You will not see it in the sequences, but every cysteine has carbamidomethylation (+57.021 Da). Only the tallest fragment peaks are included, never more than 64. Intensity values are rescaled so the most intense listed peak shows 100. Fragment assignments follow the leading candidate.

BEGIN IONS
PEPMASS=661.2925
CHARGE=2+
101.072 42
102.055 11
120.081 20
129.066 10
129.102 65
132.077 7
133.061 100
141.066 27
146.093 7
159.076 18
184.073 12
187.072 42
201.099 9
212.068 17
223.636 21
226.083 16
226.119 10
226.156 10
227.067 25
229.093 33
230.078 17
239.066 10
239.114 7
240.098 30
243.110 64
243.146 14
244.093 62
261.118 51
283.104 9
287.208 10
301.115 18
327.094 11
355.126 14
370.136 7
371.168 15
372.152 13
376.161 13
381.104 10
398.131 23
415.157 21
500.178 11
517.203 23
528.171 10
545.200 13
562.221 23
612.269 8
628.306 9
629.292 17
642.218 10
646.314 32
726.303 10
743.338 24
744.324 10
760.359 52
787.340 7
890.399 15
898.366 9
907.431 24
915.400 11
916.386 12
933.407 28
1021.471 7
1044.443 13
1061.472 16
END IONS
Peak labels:
* 133.061 = y_1
* 261.118 = y_2
* 646.314 = y_5
* 760.359 = y_6
* 907.431 = y_7
* 1021.471 = y_8
* 187.072 = b_2
* 301.115 = b_3
* 415.157 = b_4
* 562.221 = b_5
* 933.407 = b_8
* 1061.472 = b_9
* 243.110 = y_2-H2O
* 244.093 = y_2-NH3
* 371.168 = y_3-H2O
* 372.152 = y_3-NH3
* 628.306 = y_5-H2O
* 629.292 = y_5-NH3
* 743.338 = y_6-NH3
* 890.399 = y_7-NH3
* 283.104 = b_3-H2O
* 398.131 = b_4-NH3
* 545.200 = b_5-NH3
* 787.340 = b_7-NH3
* 915.400 = b_8-H2O
* 916.386 = b_8-NH3
* 1044.443 = b_9-NH3
* 159.076 = a_2
* 201.099 = int NN-CO
* 229.093 = int NN
* 230.078 = int DN
* 243.146 = int NK
* 376.161 = int NNF
* 101.072 = imm Q
* 102.055 = imm E
* 120.081 = imm F
Best candidate: ADNNFNKEQQN, 99%
Chemical formula: C53H80N18O22
Error: +0.7 ppm
Matched intensity: 68%
Backbone bonds with an ion: 8 of 10
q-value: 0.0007
Protein match: Immunoglobulin G-binding protein A (spa, P38507)
Organism: Staphylococcus aureus
Neutral mass: 1320.570 Da
Residues whose order the peaks leave open: A1-D2, K7-E8

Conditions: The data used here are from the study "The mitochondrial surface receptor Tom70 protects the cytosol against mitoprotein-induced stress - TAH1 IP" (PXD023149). The sample analysed here came from Saccharomyces cerevisiae. Conditions of this sample: material: cell lysate; extract: GFP-Trap immunoprecipitate. The proteins had been digested by trypsin. Analysis was carried out on Q Exactive HF. Fragment m/z values are singly charged equivalents where a charge could be assigned, and as recorded otherwise.